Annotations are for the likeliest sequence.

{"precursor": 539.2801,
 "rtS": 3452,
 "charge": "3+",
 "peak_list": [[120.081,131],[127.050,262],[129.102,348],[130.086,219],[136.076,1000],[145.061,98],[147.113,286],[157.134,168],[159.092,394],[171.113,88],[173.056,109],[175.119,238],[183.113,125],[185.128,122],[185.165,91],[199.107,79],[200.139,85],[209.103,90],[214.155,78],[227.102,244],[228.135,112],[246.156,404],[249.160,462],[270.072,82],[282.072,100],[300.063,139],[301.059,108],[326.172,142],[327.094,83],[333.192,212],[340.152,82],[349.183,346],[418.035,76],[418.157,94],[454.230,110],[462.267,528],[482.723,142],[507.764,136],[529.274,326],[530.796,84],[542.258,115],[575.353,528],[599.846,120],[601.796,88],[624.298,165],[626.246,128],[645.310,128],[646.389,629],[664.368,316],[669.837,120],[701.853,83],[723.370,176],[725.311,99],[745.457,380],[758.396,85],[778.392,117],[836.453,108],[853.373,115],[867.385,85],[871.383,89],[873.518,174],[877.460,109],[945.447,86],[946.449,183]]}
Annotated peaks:
175.119 y1+ +R
349.183 y3+ +SS
462.267 y4+ +L
575.353 y5+ +I
646.389 y6+ +A
745.457 y7+ +V
873.518 y8+ +Q
599.846 y11++ +PEV
173.056 b2+ +GD
418.157 b5+ +TGS
871.383 b9+
626.246 b7-H2O+
725.311 b8-H2O+
853.373 b9-H2O+
145.061 a2+
326.172 int PEV
454.230 int PEVQ
What it could be:
#1 GDTGSPEVQVAILSSR	almost certain
Modifications: none | Precursor mass error: -1.8 ppm | Backbone bonds with an ion: 9 of 15 | Protein's organism: Paracoccus denitrificans

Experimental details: The sample originates from Paracoccus denitrificans SD1. The peptides result from digestion with trypsin. Spectra were recorded on Orbitrap Exploris 480 using HCD fragmentation.